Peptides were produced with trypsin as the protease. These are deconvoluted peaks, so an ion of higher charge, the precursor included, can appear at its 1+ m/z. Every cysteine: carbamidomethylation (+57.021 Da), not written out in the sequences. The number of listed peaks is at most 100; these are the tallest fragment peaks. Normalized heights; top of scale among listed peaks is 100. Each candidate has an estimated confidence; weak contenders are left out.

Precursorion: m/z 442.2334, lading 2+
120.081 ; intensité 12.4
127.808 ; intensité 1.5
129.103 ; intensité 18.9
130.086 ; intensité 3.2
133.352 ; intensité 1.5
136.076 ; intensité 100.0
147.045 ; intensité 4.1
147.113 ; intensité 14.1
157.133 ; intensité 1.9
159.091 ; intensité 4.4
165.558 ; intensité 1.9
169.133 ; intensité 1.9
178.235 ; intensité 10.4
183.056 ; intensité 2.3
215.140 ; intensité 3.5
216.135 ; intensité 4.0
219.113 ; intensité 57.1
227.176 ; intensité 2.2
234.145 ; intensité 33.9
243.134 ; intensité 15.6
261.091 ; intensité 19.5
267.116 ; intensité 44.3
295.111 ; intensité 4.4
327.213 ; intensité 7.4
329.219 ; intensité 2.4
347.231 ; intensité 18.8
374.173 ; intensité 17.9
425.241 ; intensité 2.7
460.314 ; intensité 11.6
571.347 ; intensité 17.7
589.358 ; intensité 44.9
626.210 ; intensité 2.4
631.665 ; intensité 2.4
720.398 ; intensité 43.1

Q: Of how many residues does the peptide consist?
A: Residues: 7.

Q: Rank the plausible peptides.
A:
  YMELLSK	99%

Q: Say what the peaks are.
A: 136.076 -> immonium Y; 589.358 -> y5; 267.116 -> a2; 720.398 -> y6; 234.145 -> y2; 261.091 -> ME internal; 129.103 -> y1-H2O; 347.231 -> y3; 374.173 -> MEL internal; 571.347 -> y5-H2O; 243.134 -> EL internal; 147.113 -> y1; 460.314 -> y4; 295.111 -> b2; 216.135 -> y2-H2O; 215.140 -> EL-CO internal; 130.086 -> y1-NH3; 329.219 -> y3-H2O; 227.176 -> LL internal

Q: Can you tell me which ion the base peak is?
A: The signal at m/z 136.076 is annotated immonium Y: the immonium ion of tyrosine.

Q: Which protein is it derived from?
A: Clustered mitochondria protein homolog (LOC118269190, A0A9R0D4P0, Spodoptera frugiperda), residues 786 to 792; the same sequence is also encoded elsewhere (other genes: 2).

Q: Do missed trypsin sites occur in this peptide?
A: None.